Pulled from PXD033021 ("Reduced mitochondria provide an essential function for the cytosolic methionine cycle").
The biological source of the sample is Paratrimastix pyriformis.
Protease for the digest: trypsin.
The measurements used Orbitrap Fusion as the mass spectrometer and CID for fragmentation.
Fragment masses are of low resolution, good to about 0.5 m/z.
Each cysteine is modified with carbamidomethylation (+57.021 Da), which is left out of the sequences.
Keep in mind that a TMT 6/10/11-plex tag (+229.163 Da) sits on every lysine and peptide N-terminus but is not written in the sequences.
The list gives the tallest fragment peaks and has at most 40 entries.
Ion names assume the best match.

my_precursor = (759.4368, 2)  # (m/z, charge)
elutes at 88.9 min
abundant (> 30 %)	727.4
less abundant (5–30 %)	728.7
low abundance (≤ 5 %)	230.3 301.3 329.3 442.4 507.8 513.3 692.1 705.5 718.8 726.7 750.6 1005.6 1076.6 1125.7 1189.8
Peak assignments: p-H2O^2 (750.6), y10 (1189.8), b1 (329.3), b2 (442.4), a1 (301.3)
Candidates:
1. VLANTQM(+15.99)NLLR 0.90
Chemical formula: C62[13C]4H117N18[15N]O19S
Precursor mass error: -0.5 ppm
Explained intensity: 8%
Cleavages seen: 2 of 10
Protein match: 60S ribosomal protein L3 (PAPYR_9099, A0ABQ8UBZ4)
Protein's organism: Paratrimastix pyriformis
Order taken from the database: A3-R11